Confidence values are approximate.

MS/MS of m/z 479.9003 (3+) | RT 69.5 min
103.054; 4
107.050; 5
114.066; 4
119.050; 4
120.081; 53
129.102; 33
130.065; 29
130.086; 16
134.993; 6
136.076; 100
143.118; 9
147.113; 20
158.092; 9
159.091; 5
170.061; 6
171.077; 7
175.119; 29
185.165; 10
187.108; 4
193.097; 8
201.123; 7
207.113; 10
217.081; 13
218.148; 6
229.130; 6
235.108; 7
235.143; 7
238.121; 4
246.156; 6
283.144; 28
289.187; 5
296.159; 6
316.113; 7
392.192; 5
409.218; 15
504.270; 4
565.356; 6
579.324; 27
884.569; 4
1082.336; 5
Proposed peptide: TDLDAEDVVAYAR
Certainty: fairly confident, 90%
Error: +0.5 ppm
Intensity explained: 40%
Species: Priestia megaterium
Observed mass: 1436.679 Da
Order not fixed by the main ion series: T1-D2, L3-V8, V9-A10
Interpreted peaks: 136.076: imm. Y | 175.119: y1 | 579.324: y5 | 409.218: y3 | 217.081: b2 | 158.092: y1-17 | 316.113: internal-DAE | 246.156: y2 | 229.130: y2-17 | 392.192: y3-17

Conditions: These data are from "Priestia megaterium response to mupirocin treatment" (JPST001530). The sample derives from Priestia megaterium NBRC 15308 = ATCC 14581. Sample conditions: strain: NBRC 15308 (ATCC 14581). The enzyme used for digestion was trypsin. The mass spectrometer used for acquisition was Q Exactive.